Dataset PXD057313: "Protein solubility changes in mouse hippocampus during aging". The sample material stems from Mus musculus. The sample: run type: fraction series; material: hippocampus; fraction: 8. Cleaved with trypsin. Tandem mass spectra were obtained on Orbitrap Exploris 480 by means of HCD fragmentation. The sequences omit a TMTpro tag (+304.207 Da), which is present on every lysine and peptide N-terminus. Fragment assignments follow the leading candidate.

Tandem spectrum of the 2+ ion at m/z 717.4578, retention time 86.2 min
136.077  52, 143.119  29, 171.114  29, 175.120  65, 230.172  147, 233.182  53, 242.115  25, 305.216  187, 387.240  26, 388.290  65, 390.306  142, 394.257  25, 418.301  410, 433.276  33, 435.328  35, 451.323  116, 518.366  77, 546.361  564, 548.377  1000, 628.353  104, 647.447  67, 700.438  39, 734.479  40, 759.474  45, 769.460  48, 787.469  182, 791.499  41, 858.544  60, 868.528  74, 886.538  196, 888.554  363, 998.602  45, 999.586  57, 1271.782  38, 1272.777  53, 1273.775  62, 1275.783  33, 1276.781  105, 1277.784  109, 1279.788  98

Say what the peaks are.
451.323 = y1; 548.377 = y2; 647.447 = y3; 734.479 = y4; 791.499 = y5; 888.554 = y6; 418.301 = b1; 546.361 = b2; 700.438 = b4; 787.469 = b5; 886.538 = b6; 998.602 = y7-18; 999.586 = y7-17; 769.460 = b5-18; 868.528 = b6-18; 390.306 = a1; 518.366 = a2; 759.474 = a5; 858.544 = a6; 242.115 = internal PGS; 305.216 = intact tag

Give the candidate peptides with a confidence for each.
LQPGSVPK
Match confidence: 0.99

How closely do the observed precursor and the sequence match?
The expected m/z is 717.4522, making the error +7.8 ppm.

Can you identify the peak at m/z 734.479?
The peak at m/z 734.479 is y4: the last 4 residues (SVPK), charge 1+.

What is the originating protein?
Calponin-2 (Cnn2, Q08093), residues 67 to 74.

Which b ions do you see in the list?
b1, b2, b4, b5 and b6.